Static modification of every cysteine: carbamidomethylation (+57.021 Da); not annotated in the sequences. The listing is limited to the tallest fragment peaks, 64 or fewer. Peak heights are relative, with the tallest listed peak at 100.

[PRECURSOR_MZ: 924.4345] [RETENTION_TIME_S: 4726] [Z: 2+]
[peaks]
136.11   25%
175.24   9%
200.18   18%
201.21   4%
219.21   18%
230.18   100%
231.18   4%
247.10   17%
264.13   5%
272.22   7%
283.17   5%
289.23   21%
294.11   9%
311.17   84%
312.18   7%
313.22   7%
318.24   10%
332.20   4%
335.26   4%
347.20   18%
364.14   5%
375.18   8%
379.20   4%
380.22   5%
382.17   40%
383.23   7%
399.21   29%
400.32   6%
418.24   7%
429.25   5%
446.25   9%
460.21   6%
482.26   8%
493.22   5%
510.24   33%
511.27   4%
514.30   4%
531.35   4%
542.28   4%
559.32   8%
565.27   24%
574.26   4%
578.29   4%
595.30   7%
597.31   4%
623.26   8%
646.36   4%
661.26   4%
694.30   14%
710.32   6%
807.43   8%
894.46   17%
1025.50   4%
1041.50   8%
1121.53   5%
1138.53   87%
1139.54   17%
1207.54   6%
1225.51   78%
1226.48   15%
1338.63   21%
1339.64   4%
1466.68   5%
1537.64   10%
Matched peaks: 175.24 y_1; 272.22 y_2-NH3; 283.17 a_2; 289.23 y_2; 294.11 b_2-NH3; 311.17 b_2; 364.14 b_3-H2O; 382.17 b_3; 383.23 b_3 M+1; 418.24 y_3; 482.26 a_4; 493.22 b_4-NH3; 510.24 b_4; 511.27 b_4 M+1; 565.27 y_4; 595.30 a_5; 623.26 b_5; 694.30 y_5; 710.32 b_6; 807.43 y_6; 894.46 y_7; 1121.53 y_9-NH3; 1138.53 y_9; 1139.54 y_9 M+1; 1207.54 y_10-H2O; 1225.51 y_10; 1226.48 y_10 M+1; 1338.63 y_11; 1339.64 y_11 M+1; 1466.68 y_12; 1537.64 y_13
Peptide candidates:
- YM(ox)AQISPFSLEFENR (99%)
PTMs: oxidation on M2 | Formula: C83H122N20O26S | Calculated monoisotopic mass: 1846.8560 Da | Intensity explained: 61% | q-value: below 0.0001 | Protein match: Uncharacterized protein (SPN3US_0135, G5DEM8) | Location: 118-132 | Measured neutral mass: 1846.854 Da

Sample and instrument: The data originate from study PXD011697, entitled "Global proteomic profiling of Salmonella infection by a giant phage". Taxonomy: Salmonella phage SPN3US. The proteins had been digested by trypsin. Data were collected on Orbitrap Fusion Lumos. Fragment m/z values are accurate only to about 0.5.